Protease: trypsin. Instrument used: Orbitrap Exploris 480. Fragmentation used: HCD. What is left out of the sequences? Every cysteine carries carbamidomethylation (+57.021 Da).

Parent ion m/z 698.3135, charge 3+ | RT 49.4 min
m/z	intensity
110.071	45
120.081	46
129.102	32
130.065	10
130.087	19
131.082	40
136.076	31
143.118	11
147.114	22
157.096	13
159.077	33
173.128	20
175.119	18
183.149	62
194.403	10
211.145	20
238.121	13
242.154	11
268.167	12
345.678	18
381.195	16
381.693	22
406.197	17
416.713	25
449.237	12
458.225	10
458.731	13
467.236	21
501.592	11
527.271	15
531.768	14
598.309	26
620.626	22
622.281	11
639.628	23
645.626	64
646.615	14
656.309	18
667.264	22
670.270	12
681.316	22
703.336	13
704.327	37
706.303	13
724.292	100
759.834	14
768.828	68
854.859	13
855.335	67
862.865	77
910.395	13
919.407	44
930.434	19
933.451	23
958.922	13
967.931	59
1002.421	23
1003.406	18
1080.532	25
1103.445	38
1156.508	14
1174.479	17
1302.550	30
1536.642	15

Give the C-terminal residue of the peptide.
Lysine, written K.

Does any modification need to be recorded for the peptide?
No, none to report.

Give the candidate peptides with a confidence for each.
{"ASPLGMPHGAATFMGTCSGDK": 0.99}

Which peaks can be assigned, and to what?
724.292 = y7; 862.865 = y17^2; 768.828 = y15^2; 855.335 = y8; 645.626 = y19^3; 183.149 = int PL-28; 967.931 = y19^2; 120.081 = immonium F; 110.071 = immonium H; 919.407 = y18^2; 131.082 = a2; 1103.445 = y10; 159.077 = b2; 129.102 = y1-18; 1302.550 = y13; 1002.421 = y9; 667.264 = y6; 147.114 = y1; 211.145 = int PL; 130.087 = y1-17; 1174.479 = y11; 406.197 = y4; 1536.642 = y15; 759.834 = y15-18^2; 958.922 = y19-18^2; 238.121 = b3-18; 910.395 = y18-18^2; 268.167 = int PLG